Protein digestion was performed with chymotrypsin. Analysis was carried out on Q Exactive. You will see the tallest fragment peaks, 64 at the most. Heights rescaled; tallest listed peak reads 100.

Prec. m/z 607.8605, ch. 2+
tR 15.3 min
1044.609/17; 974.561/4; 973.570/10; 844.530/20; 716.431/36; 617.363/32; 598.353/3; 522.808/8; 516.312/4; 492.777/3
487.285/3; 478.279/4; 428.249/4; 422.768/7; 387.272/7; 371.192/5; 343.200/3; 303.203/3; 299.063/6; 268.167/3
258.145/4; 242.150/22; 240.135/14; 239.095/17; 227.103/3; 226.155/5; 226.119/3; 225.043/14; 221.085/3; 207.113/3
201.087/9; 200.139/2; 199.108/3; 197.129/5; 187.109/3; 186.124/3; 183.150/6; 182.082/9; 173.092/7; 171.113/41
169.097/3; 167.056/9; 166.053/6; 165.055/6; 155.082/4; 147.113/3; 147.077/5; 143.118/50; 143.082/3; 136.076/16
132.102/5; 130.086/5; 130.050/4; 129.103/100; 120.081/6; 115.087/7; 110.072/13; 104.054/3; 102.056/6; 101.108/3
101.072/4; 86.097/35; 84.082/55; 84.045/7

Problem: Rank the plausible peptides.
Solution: AVAEKVTERVL
How sure: 99%

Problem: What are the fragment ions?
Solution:
- immonium E-H2O, 84.045
- immonium K-NH3, 84.082
- immonium L/I, 86.097
- immonium K, 101.108
- immonium E, 102.056
- y(1), 132.102
- a(2), 143.118
- b(2), 171.113
- internal-AE-CO, 173.092
- internal-AE, 201.087
- internal-EK-H2O, 240.135
- b(3), 242.150
- internal-EK, 258.145
- a(4), 343.200
- b(4), 371.192
- y(3), 387.272
- y(7)++, 422.768
- internal-VAEK, 428.249
- y(8)-H2O++, 478.279
- y(8)++, 487.285
- b(9)++, 492.777
- y(4), 516.312
- y(9)++, 522.808
- b(6), 598.353
- y(5), 617.363
- y(6), 716.431
- y(7), 844.530
- y(8), 973.570
- y(9), 1044.609

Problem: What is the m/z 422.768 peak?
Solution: The signal at m/z 422.768 corresponds to y(7)++, namely the last 7 residues (KVTERVL), charge 2+.

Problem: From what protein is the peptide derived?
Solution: Vitamin B12-dependent ribonucleotide reductase (nrdJ, A0A0K2GCN6), residues 926 to 936.

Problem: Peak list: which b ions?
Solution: b2, b3, b4, b6 and b9.